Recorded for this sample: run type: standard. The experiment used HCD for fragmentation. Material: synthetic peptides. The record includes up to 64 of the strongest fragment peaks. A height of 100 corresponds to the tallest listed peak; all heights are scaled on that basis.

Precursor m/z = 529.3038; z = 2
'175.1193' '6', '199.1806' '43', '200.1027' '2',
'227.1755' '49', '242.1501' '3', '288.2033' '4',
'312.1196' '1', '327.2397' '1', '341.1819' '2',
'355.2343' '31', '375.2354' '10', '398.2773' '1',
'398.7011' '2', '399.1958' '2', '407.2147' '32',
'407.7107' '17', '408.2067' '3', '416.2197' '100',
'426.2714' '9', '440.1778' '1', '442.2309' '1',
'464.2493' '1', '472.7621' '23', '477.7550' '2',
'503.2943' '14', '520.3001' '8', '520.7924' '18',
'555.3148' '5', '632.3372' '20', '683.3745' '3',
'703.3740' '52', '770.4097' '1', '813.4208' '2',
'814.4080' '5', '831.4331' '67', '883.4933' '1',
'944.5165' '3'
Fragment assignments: 175.1193 [y1], 199.1806 [a2], 200.1027 [internal QA], 227.1755 [b2], 242.1501 [internal LQ], 288.2033 [y2], 327.2397 [a3], 355.2343 [b3], 375.2354 [y3], 398.2773 [a4], 407.2147 [y7-H2O^2], 407.7107 [y7-NH3^2], 416.2197 [y7^2], 426.2714 [b4], 442.2309 [internal LQAE], 464.2493 [y8-NH3^2], 472.7621 [y8^2], 503.2943 [y4], 520.3001 [prec-H2O^2], 520.7924 [prec-NH3^2], 555.3148 [b5], 632.3372 [y5], 683.3745 [b6], 703.3740 [y6], 770.4097 [b7], 813.4208 [y7-H2O], 814.4080 [y7-NH3], 831.4331 [y7], 883.4933 [b8], 944.5165 [y8]
Candidate: LLQAEQSLR
Confidence: high
Close rivals: none close
Mods: none
Chemical formula: C45H80N14O15
Precursor error: +0.3 ppm
Intensity explained: 98%
Bond coverage: 8 of 8
Neutral mass: 1056.593 Da